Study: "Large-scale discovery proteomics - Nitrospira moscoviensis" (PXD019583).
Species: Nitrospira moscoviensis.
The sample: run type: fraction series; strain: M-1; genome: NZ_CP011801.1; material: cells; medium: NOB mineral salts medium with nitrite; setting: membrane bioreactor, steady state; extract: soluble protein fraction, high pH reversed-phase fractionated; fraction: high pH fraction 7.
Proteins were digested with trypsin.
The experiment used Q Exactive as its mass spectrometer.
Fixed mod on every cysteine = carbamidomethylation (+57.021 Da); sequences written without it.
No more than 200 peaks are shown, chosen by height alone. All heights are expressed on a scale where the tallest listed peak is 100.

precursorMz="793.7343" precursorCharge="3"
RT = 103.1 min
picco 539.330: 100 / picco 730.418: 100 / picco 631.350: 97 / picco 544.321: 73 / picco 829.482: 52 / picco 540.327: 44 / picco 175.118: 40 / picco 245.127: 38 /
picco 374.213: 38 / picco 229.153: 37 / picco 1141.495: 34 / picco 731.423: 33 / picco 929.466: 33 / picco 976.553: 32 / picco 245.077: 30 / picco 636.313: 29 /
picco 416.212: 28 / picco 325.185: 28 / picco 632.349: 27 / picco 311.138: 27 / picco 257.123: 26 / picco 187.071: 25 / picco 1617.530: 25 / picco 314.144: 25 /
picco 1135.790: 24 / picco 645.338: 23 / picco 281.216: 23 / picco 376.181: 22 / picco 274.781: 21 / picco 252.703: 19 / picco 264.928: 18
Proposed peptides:
#1 ANQQIAAEADEVYFVVSGLAQR | fairly high
Formula: C104H163N29O35
Precursor mass error: -2.3 ppm
Share of listed intensity explained: 56%
Bonds covered: 9 of 21
Interpreted peaks: 175.118 -> y(1) | 187.071 -> int AD | 245.077 -> int DE | 257.123 -> int QQ | 311.138 -> int YF | 314.144 -> b(3) | 374.213 -> y(3) | 544.321 -> y(5) | 631.350 -> y(6) | 632.349 -> y(6) isotope | 730.418 -> y(7) | 731.423 -> y(7) isotope | 829.482 -> y(8) | 976.553 -> y(9) | 1141.495 -> b(11)